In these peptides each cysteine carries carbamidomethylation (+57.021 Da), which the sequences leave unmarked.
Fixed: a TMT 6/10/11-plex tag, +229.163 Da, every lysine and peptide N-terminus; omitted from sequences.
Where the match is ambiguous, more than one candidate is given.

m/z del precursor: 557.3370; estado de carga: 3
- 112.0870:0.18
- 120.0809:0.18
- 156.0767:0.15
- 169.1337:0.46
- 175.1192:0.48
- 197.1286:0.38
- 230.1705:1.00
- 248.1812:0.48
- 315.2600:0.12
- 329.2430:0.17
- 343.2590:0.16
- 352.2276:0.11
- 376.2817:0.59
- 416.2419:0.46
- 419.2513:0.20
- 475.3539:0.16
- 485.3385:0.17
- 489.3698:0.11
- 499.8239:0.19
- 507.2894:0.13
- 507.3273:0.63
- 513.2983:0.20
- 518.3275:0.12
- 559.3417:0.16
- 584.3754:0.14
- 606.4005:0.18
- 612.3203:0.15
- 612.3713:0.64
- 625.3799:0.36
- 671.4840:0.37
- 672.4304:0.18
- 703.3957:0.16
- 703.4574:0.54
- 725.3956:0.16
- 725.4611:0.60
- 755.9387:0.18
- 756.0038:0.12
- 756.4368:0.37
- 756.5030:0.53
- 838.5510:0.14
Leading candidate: ADPVLLEPVMK 0.99
Modifications: only the fixed ones
Chemical formula: C71[13C]8H134N14[15N]2O20S
Cleavages seen: 9 of 10
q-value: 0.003
Neutral mass: 1668.989 Da
Labelled peaks: 612.37 = b4 | 507.33 = y2 | 725.46 = b5 | 376.28 = y1 | 703.46 = y4 | 416.24 = b2 | 513.30 = b3 | 606.40 = y3 | 838.55 = b6 | 584.38 = a4 | 352.23 = y4++

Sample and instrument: Biological source: Synechococcus elongatus PCC 7942 = FACHB-805. The digesting enzyme was trypsin. Instrument = Orbitrap Fusion Lumos; fragmentation = HCD.